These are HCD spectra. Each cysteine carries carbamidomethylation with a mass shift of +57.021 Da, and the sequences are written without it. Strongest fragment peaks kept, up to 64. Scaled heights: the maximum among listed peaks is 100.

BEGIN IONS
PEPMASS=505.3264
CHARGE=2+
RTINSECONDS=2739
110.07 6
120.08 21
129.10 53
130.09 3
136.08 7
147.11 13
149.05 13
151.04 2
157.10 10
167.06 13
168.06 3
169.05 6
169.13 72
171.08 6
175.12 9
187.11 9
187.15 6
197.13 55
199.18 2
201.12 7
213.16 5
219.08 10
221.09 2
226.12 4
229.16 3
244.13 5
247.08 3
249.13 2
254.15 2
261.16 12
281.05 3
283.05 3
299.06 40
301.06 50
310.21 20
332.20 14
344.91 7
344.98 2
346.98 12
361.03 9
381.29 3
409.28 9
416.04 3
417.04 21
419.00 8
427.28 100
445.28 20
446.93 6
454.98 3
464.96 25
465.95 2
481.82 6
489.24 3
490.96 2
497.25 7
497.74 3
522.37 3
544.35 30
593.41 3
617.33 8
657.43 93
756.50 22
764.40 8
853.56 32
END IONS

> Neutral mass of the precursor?
Mass (neutral) 1008.638 Da, computed as (m/z − 1.00728) × 2.

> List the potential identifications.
{"GVPVLVLANK": 0.99}

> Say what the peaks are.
{"a2": 129.10, "y1-NH3": 130.09, "y1": 147.11, "b2": 157.10, "VP-CO internal": 169.13, "VP internal": 197.13, "VL internal": 213.16, "y2-NH3": 244.13, "b3": 254.15, "y2": 261.16, "PVL internal": 310.21, "y3": 332.20, "VPVL internal": 409.28, "y8 2+": 427.28, "y4": 445.28, "PVLVL internal": 522.37, "y5": 544.35, "PVLVLA internal": 593.41, "y6": 657.43, "y7": 756.50, "y8": 853.56}